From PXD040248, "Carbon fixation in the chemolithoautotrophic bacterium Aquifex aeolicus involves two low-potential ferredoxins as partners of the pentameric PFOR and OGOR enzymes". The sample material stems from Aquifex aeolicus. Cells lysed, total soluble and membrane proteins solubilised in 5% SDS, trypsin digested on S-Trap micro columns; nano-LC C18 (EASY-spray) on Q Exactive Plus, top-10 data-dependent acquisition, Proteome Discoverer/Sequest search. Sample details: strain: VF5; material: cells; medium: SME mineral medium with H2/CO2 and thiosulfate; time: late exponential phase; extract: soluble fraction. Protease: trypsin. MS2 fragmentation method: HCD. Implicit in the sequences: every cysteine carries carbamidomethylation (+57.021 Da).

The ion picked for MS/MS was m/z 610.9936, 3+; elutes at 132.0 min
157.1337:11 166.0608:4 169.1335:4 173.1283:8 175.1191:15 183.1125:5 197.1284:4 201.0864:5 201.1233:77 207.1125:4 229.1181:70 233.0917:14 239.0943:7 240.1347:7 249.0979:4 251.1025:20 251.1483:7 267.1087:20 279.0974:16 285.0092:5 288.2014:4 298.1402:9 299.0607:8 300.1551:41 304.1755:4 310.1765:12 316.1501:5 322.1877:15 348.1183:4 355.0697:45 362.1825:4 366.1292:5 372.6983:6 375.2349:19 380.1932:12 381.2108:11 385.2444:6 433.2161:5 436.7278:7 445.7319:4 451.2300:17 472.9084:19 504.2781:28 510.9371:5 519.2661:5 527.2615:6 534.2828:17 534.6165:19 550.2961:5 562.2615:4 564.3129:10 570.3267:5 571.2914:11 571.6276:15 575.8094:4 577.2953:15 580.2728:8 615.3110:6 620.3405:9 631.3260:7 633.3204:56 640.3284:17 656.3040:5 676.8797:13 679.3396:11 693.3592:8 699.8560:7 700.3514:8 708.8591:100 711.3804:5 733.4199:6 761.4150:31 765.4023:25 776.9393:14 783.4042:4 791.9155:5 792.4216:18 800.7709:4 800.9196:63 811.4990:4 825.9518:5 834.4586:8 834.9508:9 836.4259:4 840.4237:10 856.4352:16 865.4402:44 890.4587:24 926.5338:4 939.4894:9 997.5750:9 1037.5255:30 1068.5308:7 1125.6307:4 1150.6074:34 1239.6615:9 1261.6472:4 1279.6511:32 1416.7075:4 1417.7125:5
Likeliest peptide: YDSLLNQADKLFLYK
Certainty: 0.90
Mods: none; Precursor error: +1.4 ppm; Backbone bonds with an ion: 11 of 14; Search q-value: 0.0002
Assignments: 310.1765 -> y2, 570.3267 -> y4, 811.4990 -> y6, 926.5338 -> y7, 997.5750 -> y8, 1125.6307 -> y9, 1239.6615 -> y10, 620.3405 -> y10^2, 676.8797 -> y11^2, 733.4199 -> y12^2, 776.9393 -> y13^2, 834.4586 -> y14^2, 279.0974 -> b2, 366.1292 -> b3, 1261.6472 -> b11, 631.3260 -> b11^2, 825.9518 -> y14-NH3^2, 348.1183 -> b3-H2O, 251.1025 -> a2